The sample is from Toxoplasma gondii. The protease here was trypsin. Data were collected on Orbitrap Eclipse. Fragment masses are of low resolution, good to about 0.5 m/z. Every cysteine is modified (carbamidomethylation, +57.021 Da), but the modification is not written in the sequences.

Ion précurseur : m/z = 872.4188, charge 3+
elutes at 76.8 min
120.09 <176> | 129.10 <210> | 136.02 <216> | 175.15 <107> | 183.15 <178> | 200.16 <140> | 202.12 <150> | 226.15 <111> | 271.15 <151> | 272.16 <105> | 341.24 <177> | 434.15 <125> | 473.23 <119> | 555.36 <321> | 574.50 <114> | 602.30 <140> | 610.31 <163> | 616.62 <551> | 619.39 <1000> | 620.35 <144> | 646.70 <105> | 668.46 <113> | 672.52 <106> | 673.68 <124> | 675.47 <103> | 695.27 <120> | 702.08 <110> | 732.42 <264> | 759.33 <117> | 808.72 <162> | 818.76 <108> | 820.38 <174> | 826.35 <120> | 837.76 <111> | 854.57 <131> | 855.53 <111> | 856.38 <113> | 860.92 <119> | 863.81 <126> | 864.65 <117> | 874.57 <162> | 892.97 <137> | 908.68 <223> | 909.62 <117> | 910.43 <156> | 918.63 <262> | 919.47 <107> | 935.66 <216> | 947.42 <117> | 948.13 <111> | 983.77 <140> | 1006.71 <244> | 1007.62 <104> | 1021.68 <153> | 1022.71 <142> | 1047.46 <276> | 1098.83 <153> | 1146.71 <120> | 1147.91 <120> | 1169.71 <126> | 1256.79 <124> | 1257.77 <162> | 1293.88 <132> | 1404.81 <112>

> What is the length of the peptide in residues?
Peptide length = 23 residues.

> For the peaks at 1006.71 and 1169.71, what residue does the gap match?
Difference 163.00, in line with tyrosine (Y) (residue mass 163.06).

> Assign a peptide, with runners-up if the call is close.
FKDYNEGGDGYLSYADFVTGIKR
Probability: 99%

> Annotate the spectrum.
120.09,imm. F
136.02,imm. Y
175.15,y1
473.23,y4
574.50,y5
668.46,b5
673.68,y6
854.57,b7
910.43,y17^2
918.63,y8-NH3
919.47,y8-NH3 isotope
935.66,y8
1006.71,y9
1007.62,y9 isotope
1021.68,b18^2
1169.71,y10
1256.79,y11